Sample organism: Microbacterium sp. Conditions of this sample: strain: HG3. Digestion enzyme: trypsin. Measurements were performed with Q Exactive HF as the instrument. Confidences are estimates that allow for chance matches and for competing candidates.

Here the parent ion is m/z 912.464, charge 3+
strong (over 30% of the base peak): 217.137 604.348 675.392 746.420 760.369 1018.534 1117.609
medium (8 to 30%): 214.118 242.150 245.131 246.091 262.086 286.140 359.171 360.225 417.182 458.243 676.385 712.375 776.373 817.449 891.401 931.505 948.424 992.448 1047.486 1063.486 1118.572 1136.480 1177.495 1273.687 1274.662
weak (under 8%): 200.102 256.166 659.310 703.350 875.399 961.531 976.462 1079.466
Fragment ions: 360.225 is y4; 604.348 is y6 +PF; 675.392 is y7 +A; 746.420 is y8 +A; 817.449 is y9 +A; 931.505 is y10 +N; 1018.534 is y11 +S; 1117.609 is y12 +V; 1273.687 is y14 +GV; 245.131 is b2 +MI; 417.182 is b4 +DG; 659.310 is b6 +LE; 760.369 is b7 +T; 948.424 is b9 +GM; 1079.466 is b10 +M; 1136.480 is b11 +G; 217.137 is a2; 214.118 is NV internal; 256.166 is VGV internal; 286.140 is IDG internal; 359.171 is PFGG internal; 458.243 is PFGGV internal
What it could be:
- MIDGLETGMMGLNVGVVSNAAAPFGGVK: very likely, 90%
Modified residues: none; Molecular formula: C118H195N31O37S3; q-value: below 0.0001; Observed mass: 2734.370 Da; Residues whose order the peaks leave open: M1-I2, D3-G4, L5-E6, G8-M9, L12-V14, G15-V16, P23-F24, G25-K28